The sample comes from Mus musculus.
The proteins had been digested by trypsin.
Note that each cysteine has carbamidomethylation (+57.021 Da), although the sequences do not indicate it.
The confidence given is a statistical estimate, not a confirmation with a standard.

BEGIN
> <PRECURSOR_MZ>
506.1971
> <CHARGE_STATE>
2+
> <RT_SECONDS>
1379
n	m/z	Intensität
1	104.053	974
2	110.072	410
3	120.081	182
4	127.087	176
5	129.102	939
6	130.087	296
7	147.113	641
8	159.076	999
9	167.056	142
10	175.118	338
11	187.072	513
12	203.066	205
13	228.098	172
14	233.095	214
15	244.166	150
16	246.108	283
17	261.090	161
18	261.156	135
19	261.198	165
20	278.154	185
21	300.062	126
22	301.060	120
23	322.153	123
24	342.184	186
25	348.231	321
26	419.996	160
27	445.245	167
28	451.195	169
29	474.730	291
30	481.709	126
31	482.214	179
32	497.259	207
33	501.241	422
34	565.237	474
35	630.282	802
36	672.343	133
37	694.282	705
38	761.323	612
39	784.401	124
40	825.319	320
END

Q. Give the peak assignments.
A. y_1 175.118, y_2 322.153, y_3 451.195, y_4 565.237, y_5 694.282, y_6 825.319, b_2 187.072, y_4-CH4SO 501.241, y_5-CH4SO 630.282, y_6-CH4SO 761.323, a_2 159.076, immonium M 104.053

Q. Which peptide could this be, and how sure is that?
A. DAMENEM[Oxidation]R
Confidence: secure, 99%